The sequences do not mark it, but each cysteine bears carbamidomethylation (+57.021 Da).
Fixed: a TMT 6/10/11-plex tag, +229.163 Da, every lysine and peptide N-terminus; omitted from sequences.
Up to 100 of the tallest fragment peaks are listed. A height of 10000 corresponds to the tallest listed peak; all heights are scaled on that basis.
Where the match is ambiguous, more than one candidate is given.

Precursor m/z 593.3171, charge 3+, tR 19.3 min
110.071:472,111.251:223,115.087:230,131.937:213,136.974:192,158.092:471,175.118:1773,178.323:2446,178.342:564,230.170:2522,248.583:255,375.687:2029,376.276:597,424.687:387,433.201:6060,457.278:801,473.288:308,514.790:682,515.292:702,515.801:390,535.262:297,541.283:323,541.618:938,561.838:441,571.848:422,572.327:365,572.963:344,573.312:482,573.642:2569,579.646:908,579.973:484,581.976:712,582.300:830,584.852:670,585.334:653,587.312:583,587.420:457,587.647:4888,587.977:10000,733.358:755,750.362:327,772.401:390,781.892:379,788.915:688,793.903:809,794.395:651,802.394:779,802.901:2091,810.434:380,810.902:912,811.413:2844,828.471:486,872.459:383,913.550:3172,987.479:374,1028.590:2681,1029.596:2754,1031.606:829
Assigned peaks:
| m/z | ion |
|---|---|
| 175.118 | y1 |
| 750.362 | y7 |
| 375.687 | y7++ |
| 433.201 | y8++ |
| 587.420 | b1 |
| 913.550 | b5 |
| 457.278 | b5++ |
| 514.790 | b6++ |
| 158.092 | y1-NH3 |
| 424.687 | y8-NH3++ |
| 793.903 | b12-NH3++ |
| 587.312 | prec-H2O+++ |
| 587.647 | prec-NH3+++ |
| 230.170 | cleaved tag |
| 515.292 | b6++ iso1 |
| 587.977 | prec-NH3+++ iso1 |
Candidate: KGGPDDRGMGSSR (confidence 90%)
Mods: only the fixed ones
Formula: C66[13C]8H126N22[15N]2O24S
Theoretical neutral mass: 1776.9307 Da
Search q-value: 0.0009
Protein match: Eukaryotic translation initiation factor 4H (EIF4H, Q15056)
Position in protein: 130-142
Order taken from the database: G2-D5, R7-S12

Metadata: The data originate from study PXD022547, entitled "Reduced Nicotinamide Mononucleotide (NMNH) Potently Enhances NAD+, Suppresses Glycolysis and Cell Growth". The biological material was derived from Homo sapiens. Protease for the digest: trypsin. The instrument was Orbitrap Fusion Lumos, and the fragmentation method was HCD.